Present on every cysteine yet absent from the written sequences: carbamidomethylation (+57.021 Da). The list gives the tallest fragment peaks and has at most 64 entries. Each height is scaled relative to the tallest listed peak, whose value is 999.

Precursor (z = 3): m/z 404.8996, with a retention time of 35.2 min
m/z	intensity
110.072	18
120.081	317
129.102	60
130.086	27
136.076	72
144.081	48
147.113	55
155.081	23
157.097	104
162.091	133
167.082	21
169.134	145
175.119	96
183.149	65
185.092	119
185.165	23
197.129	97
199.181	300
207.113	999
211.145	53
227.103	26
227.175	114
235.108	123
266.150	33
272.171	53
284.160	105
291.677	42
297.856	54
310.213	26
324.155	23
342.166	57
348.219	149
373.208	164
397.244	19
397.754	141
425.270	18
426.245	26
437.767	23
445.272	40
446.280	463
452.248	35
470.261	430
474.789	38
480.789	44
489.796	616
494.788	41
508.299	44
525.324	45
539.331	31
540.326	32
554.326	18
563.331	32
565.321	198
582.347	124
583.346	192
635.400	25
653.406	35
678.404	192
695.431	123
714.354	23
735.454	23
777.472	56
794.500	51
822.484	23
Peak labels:
175.119,y1 +R
272.171,y2 +P
525.324,y4 +PR
582.347,y5 +G
291.677,y5^2
695.431,y6 +L
348.219,y6^2
794.500,y7 +V
397.754,y7^2
446.280,y8^2 +P
297.856,y8^3
489.796,y9^2 +S
563.331,y10^2 +F
235.108,b2 +SF
508.299,y4-NH3
565.321,y5-NH3
678.404,y6-NH3
777.472,y7-NH3
437.767,y8-NH3^2
480.789,y9-H2O^2
554.326,y10-H2O^2
207.113,a2
155.081,int(GP)
157.097,int(SP-CO)
167.082,int(SP-H2O)
169.134,int(PV-CO)
185.092,int(SP)
197.129,int(PV)
266.150,int(SPV-H2O)
284.160,int(SPV)
310.213,int(PVL)
397.244,int(SPVL)
120.081,immonium F
Best candidate: SFSPVLGPRPR (99%)
Modified residues: none | Precursor error: -0.4 ppm | Intensity explained: 68% | Order not fixed by the main ion series: P8-R9

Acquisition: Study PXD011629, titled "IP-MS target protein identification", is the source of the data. Sample conditions: material: SDS-PAGE gel band of immunoprecipitate; treatment: immunoprecipitation with monoclonal antibody; extract: antibody pull-down, in-gel digest. The protease here was trypsin. Peptide fragmentation: HCD.